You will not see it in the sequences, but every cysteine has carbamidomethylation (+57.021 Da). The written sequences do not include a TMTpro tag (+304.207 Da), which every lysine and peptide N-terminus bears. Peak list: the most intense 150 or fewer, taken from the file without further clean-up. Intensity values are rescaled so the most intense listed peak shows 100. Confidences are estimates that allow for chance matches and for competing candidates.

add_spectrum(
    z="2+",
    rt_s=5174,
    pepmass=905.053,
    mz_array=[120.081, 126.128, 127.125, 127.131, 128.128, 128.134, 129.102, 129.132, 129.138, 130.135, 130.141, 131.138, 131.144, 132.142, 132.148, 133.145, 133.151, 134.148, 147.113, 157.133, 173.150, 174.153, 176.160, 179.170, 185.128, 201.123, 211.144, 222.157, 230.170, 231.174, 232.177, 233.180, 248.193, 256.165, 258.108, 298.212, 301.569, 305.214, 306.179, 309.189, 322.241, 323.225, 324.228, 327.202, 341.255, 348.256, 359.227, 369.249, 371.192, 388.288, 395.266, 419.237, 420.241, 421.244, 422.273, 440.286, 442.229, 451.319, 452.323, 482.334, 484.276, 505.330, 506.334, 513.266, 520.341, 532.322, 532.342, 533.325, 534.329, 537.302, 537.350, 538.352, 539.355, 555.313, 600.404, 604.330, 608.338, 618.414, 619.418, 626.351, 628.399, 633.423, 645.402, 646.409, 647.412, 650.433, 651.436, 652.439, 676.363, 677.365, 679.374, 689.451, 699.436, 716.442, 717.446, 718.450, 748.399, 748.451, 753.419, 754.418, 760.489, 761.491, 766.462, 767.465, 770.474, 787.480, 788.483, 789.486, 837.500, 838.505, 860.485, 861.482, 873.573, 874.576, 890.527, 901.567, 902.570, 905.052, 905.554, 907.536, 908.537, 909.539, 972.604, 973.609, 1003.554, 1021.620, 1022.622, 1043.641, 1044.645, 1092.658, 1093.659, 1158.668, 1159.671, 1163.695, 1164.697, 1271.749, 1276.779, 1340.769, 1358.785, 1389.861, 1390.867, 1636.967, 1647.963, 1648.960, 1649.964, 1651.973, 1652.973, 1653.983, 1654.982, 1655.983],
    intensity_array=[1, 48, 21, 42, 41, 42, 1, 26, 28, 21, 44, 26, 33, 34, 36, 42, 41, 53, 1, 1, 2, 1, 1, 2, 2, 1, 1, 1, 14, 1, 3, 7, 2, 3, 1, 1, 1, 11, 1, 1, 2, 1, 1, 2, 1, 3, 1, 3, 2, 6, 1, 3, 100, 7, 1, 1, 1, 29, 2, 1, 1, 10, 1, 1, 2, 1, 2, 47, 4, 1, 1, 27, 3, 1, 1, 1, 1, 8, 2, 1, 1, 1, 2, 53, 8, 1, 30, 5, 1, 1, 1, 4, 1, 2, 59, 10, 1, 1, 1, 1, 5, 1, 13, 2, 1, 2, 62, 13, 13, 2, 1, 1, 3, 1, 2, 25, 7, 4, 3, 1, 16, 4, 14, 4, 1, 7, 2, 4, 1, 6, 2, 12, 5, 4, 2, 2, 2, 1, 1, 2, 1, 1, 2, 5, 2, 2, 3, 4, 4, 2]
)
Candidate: DILAAIAADLSK
Confidence in the match: 99%
Modifications: only the fixed ones
Formula: C69[13C]14H143N15[15N]4O24
Calculated monoisotopic mass: 1808.0904 Da
Matched intensity: 92%
Bond coverage: 11 of 11
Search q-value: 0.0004
Measured neutral mass: 1808.091 Da
Order not fixed by the main ion series: none
Marked peaks: 420.241 is b(1); 788.483 is b(5); 717.446 is b(4); 134.148 is tag reporter; 646.409 is b(3); 126.128 is tag reporter; 533.325 is b(2); 130.141 is tag reporter; 133.145 is tag reporter; 128.134 is tag reporter; 127.131 is tag reporter; 128.128 is tag reporter; 133.151 is tag reporter; 132.148 is tag reporter; 132.142 is tag reporter; 131.144 is tag reporter; 651.436 is y(3); 451.319 is y(1); 129.138 is tag reporter; 538.352 is y(2); 129.132 is tag reporter; 131.138 is tag reporter; 901.567 is b(6); 130.135 is tag reporter; 127.125 is tag reporter; 908.537 is y(6); 972.604 is b(7); 789.486 is b(5) iso1; 766.462 is y(4); 837.500 is y(5); 1158.668 is b(9); 305.214 is whole tag; 505.330 is a(2); 718.450 is b(4) iso1; 618.414 is a(3); 647.412 is b(3) iso1; 421.244 is b(1) iso1; 1021.620 is y(7); 902.570 is b(6) iso1; 1092.658 is y(8); 652.439 is y(3) iso1; 1159.671 is b(9) iso1; 760.489 is a(5); 909.539 is y(6) iso1; 1163.695 is y(9); 534.329 is b(2) iso1; 973.609 is b(7) iso1; 905.052 is precursor 2+; 689.451 is a(4); 1043.641 is b(8); 873.573 is a(6); 256.165 is int(LAA); 539.355 is y(2) iso1; 369.249 is int(ILAA); 905.554 is precursor 2+ iso1; 838.505 is y(5) iso1; 1276.779 is y(10); 452.323 is y(1) iso1; 1093.659 is y(8) iso1; 767.465 is y(4) iso1; 1271.749 is b(10); 371.192 is int(IAAD); 327.202 is int(AAIA); 1164.697 is y(9) iso1; 520.341 is y(2)-H2O; 1022.622 is y(7) iso1; 185.128 is int(LA); 1389.861 is y(11); 619.418 is a(3) iso1; 890.527 is y(6)-H2O; 258.108 is int(AAD); 633.423 is y(3)-H2O; 298.212 is int(ILA); 157.133 is int(LA-CO); 1044.645 is b(8) iso1; 748.451 is y(4)-H2O; 699.436 is b(4)-H2O; 201.123 is int(LS); 628.399 is b(3)-H2O; 761.491 is a(5) iso1; 770.474 is b(5)-H2O; 1390.867 is y(11) iso1; 874.576 is a(6) iso1; 1358.785 is b(11); 506.334 is a(2) iso1; 1340.769 is b(11)-H2O

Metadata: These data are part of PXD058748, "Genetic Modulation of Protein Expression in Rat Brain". The sample originates from Rattus norvegicus. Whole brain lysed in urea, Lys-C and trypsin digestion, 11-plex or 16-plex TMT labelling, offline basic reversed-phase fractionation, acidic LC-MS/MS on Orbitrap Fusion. The sample: material: whole brain. Digestion protease: trypsin. Acquisition details: instrument Orbitrap Fusion, fragmentation HCD.